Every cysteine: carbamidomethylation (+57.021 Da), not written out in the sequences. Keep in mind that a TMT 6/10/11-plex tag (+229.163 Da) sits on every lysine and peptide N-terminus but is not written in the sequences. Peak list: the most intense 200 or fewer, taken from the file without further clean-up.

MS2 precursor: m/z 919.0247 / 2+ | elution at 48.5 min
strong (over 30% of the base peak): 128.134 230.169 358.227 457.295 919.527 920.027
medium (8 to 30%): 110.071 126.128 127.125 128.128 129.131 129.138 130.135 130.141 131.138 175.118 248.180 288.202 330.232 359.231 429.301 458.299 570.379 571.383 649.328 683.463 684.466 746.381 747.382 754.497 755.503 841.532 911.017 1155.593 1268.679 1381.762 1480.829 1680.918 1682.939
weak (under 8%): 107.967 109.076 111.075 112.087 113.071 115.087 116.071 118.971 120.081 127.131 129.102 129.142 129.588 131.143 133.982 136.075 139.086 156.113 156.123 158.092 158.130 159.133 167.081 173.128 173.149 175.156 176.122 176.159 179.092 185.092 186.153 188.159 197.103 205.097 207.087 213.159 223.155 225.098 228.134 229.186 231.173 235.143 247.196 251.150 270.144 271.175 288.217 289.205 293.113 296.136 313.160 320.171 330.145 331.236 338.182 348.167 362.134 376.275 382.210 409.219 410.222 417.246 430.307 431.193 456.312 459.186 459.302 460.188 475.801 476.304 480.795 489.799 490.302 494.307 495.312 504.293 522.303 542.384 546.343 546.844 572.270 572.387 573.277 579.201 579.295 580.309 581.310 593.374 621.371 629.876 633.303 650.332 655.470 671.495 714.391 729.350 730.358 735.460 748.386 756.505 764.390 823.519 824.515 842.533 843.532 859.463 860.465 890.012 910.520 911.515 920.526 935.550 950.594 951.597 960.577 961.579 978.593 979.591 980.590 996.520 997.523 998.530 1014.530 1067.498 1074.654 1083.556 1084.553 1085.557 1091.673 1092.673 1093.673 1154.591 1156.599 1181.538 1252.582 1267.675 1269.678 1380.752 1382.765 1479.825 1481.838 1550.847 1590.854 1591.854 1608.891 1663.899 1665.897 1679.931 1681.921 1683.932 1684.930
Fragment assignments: {"110.07": "immonium H", "111.08": "immonium H isotope", "112.09": "immonium R-NH3", "126.13": "reporter ion", "127.13": "reporter ion", "127.13": "reporter ion", "128.13": "reporter ion", "128.13": "reporter ion", "129.13": "reporter ion", "129.14": "reporter ion", "129.14": "reporter ion", "130.14": "reporter ion", "130.14": "reporter ion", "131.14": "reporter ion", "131.14": "reporter ion", "136.08": "immonium Y", "139.09": "internal-PS(-h2o)-CO", "158.09": "y1-NH3+", "167.08": "internal-PS(-h2o)", "175.12": "y1+", "176.12": "y1+ isotope", "197.10": "internal-SH-CO", "207.09": "internal-SH-H2O", "213.16": "internal-VL", "223.16": "internal-HL-CO", "225.10": "internal-SH", "230.17": "intact tag", "231.17": "intact tag isotope", "251.15": "internal-HL", "271.18": "y2-NH3+", "288.20": "y2+", "289.21": "y2+ isotope", "293.11": "internal-YE", "296.14": "internal-ASH", "320.17": "internal-SHL-H2O", "330.15": "internal-PS(-h2o)Y", "330.23": "a1+", "331.24": "a1+ isotope", "338.18": "internal-SHL", "358.23": "b1+", "359.23": "b1+ isotope", "362.13": "internal-S(-h2o)YE", "409.22": "internal-IASH", "410.22": "internal-IASH isotope", "417.25": "y3+", "429.30": "a2+", "430.31": "a2+ isotope", "457.30": "b2+", "458.30": "b2+ isotope", "459.19": "internal-PS(-h2o)YE", "459.30": "b2+ 2nd isotope", "460.19": "internal-PS(-h2o)YE isotope", "480.80": "b7-H2O++", "489.80": "b7++", "490.30": "b7++ isotope", "542.38": "a3+", "546.34": "b8++", "546.84": "b8++ isotope", "570.38": "b3+", "571.38": "b3+ isotope", "572.27": "internal-PS(-h2o)YEL", "572.39": "b3+ 2nd isotope", "573.28": "internal-PS(-h2o)YEL isotope", "580.31": "y4+", "649.33": "y5+", "650.33": "y5+ isotope", "655.47": "a4+", "683.46": "b4+", "684.47": "b4+ isotope", "729.35": "y6-NH3+", "746.38": "y6+", "747.38": "y6+ isotope", "748.39": "y6+ 2nd isotope", "754.50": "b5+", "823.52": "b6-H2O+", "824.52": "b6-H2O+ isotope", "841.53": "b6+", "842.53": "b6+ isotope", "843.53": "b6+ 2nd isotope", "859.46": "y7+", "860.47": "y7+ isotope", "910.52": "p-NH3++", "950.59": "a7+", "960.58": "b7-H2O+", "961.58": "b7-H2O+ isotope", "978.59": "b7+", "996.52": "y8+", "997.52": "y8+ isotope", "998.53": "y8+ 2nd isotope", "1074.65": "b8-NH3+", "1083.56": "y9+", "1084.55": "y9+ isotope", "1085.56": "y9+ 2nd isotope", "1091.67": "b8+", "1092.67": "b8+ isotope", "1093.67": "b8+ 2nd isotope", "1154.59": "y10+", "1267.68": "y11+", "1380.75": "y12+", "1479.83": "y13+"}
ID: QVLIASHLPS(-h2o)YELR
Match confidence: high
Elemental formula: C82[13C]4H138N21[15N]O22
Theoretical neutral mass: 1836.0461 Da
Share of listed intensity explained: 64%
Cleavages seen: 13 of 13
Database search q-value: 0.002
Neutral mass: 1836.035 Da
Residues the ladder does not order: none

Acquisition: Sampled organism(s): Mus musculus. The proteins were cleaved with trypsin. Acquired on Q Exactive Plus with HCD.